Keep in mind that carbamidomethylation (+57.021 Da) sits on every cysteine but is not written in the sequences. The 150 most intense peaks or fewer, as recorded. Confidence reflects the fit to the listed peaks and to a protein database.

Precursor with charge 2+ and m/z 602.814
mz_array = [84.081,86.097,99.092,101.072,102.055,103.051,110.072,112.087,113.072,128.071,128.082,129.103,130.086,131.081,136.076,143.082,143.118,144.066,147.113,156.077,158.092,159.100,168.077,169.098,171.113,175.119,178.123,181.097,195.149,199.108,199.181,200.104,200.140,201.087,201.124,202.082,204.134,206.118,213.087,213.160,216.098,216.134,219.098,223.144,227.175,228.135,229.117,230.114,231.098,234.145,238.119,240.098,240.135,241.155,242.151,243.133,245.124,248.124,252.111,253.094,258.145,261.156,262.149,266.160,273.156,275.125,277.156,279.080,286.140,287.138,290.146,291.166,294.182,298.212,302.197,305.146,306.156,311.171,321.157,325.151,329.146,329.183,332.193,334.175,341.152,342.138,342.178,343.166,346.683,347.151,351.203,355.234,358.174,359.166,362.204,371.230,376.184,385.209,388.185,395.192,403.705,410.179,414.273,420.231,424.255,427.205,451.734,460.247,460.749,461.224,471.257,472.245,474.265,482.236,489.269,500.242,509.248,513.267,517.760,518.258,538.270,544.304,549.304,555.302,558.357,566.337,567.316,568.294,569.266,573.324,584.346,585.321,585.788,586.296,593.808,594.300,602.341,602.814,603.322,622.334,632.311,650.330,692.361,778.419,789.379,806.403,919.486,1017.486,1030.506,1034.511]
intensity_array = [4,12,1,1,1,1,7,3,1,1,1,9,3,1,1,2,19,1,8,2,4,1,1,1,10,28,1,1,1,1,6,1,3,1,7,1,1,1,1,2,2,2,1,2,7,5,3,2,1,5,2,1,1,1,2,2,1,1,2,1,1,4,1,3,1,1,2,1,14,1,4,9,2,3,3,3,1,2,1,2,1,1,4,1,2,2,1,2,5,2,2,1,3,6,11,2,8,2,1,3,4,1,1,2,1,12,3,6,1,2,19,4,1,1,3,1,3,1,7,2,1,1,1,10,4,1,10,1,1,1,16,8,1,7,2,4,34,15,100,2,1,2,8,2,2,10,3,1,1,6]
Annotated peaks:
m/z 84.081: immonium K-NH3
m/z 86.097: immonium L/I
m/z 110.072: immonium H
m/z 112.087: immonium R-NH3
m/z 143.118: a(2)
m/z 158.092: y(1)-NH3
m/z 171.113: b(2)
m/z 175.119: y(1)
m/z 200.140: IN-CO internal
m/z 201.124: ID-CO internal
m/z 228.135: IN internal
m/z 229.117: ID internal
m/z 252.111: NH internal
m/z 253.094: HD internal
m/z 258.145: a(3)
m/z 266.160: HK internal
m/z 286.140: b(3)
m/z 290.146: y(2)
m/z 346.683: y(5)(2+)
m/z 395.192: y(6)-NH3(2+)
m/z 403.705: y(6)(2+)
m/z 410.179: y(3)-NH3
m/z 427.205: y(3)
m/z 451.734: y(7)-NH3(2+)
m/z 460.247: y(7)(2+)
m/z 460.749: y(7)(2+) 13C
m/z 509.248: y(8)-NH3(2+)
m/z 513.267: b(5)
m/z 517.760: y(8)(2+)
m/z 518.258: y(8)(2+) 13C
m/z 538.270: y(4)-NH3
m/z 555.302: y(4)
m/z 593.808: prec-H2O(2+)
m/z 594.300: prec-NH3(2+)
m/z 602.814: prec(2+)
m/z 622.334: a(6)
m/z 632.311: b(6)-H2O
m/z 650.330: b(6)
m/z 692.361: y(5)
m/z 778.419: b(7)
m/z 789.379: y(6)-NH3
m/z 806.403: y(6)
m/z 919.486: y(7)
m/z 1017.486: y(8)-NH3
m/z 1030.506: b(9)
m/z 1034.511: y(8)
Plausible peptides:
* GIDINHKHDR, 99%
Mods: none
Formula: C50H81N19O16
Calculated mass: 1203.6109 Da
Explained intensity: 38%
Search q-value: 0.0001
Observed mass: 1203.613 Da

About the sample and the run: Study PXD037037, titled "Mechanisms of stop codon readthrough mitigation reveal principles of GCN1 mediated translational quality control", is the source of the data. Species listed for the study: Caenorhabditis elegans and Homo sapiens. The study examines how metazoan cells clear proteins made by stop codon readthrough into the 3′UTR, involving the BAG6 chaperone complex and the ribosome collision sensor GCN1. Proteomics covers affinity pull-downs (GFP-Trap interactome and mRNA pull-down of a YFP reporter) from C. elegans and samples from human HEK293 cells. Protein digestion was performed with trypsin. Fragmentation was carried out by HCD, with Q Exactive HF as the instrument.